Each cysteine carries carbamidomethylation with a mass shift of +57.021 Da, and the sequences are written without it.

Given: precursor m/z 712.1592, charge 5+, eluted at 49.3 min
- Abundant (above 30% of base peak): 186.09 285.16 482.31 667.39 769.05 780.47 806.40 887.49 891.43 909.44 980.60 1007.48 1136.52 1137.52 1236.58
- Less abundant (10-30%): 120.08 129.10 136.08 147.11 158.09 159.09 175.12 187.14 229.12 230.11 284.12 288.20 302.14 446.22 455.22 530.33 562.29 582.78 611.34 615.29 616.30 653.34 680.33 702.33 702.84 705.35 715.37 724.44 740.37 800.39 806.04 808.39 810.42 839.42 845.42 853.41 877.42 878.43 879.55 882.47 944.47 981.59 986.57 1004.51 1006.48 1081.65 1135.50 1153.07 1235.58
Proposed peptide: DSVQHLQTLTQSGADQHEAWNQTTVIHLQAAK isolated at M+1
Assignment confidence: 90%
Runners-up: none found
Molecular formula: C152H239N47O52 | Calculated monoisotopic mass: 3554.7502 Da | Explained intensity: 33% | From protein: Peroxisomal acyl-coenzyme A oxidase 2 (ACOX2, Q99424) | Protein positions: 513-544 | Organism: Homo sapiens | Neutral mass: 3555.760 Da (M+1 peak) | Residues the ladder does not order: D1-V3, Q4-H5, S12-H17, E18-Q22, L28-A31
Peak identities: 129.10 [y1-H2O], 147.11 [y1], 159.09 [Imm-W], 284.12 [b5^2+], 302.14 [b3], 446.22 [b8-H2O^2+], 455.22 [b8^2+], 530.33 [y5], 562.29 [b10^2+], 616.30 [b17^3+], 667.39 [y6], 680.33 [b6], 769.05 [y21^3+], 780.47 [y7], 808.39 [b7], 845.42 [y23^3+], 879.55 [y8], 891.43 [b8-H2O], 909.44 [b8], 980.60 [y9], 1004.51 [b9-H2O], 1081.65 [y10], 1153.07 [y21^2+]

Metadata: Biological source: Homo sapiens. The sample was digested using trypsin. For these spectra the fragmentation method was HCD.